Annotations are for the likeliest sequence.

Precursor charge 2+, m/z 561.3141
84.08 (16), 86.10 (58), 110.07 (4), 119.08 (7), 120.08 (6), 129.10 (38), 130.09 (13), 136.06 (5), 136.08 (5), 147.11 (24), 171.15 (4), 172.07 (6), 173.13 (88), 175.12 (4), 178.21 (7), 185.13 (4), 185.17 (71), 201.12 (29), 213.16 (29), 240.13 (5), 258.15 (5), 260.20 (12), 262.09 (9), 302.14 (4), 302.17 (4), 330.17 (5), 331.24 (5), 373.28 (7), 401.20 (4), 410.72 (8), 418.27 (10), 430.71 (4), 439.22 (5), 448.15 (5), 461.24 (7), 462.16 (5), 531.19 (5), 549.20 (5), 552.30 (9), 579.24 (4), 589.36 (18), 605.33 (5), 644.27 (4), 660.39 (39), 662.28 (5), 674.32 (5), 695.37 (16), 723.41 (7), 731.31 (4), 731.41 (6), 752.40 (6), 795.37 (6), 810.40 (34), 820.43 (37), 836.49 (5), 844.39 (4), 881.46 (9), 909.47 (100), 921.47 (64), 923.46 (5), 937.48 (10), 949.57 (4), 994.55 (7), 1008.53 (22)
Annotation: 84.08 immonium K-NH3, 86.10 immonium L/I, 129.10 y1-H2O, 130.09 y1-NH3, 136.08 immonium Y, 147.11 y1, 185.13 internal LA, 185.17 a2, 201.12 y2-NH3, 213.16 b2, 331.24 y3, 418.27 y4, 695.37 y6, 810.40 y7, 909.47 y8, 1008.53 y9
Peptide: IVVN[+0.9840]NYSLAK
Confidence: 98%
Theoretical neutral mass: 1120.6128 Da; Error: +0.7 ppm; Cleavages seen: 7 of 9; Neutral mass: 1120.614 Da; Order not shown by the fragments: N5-Y6, L8-A9

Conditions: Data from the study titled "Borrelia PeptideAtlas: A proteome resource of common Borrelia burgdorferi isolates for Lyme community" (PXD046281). Species: Borreliella burgdorferi. Conditions of this sample: run type: fraction series; strain: B31-5A4; extract: total proteome, high pH reversed-phase fractionation; fraction: fraction 2.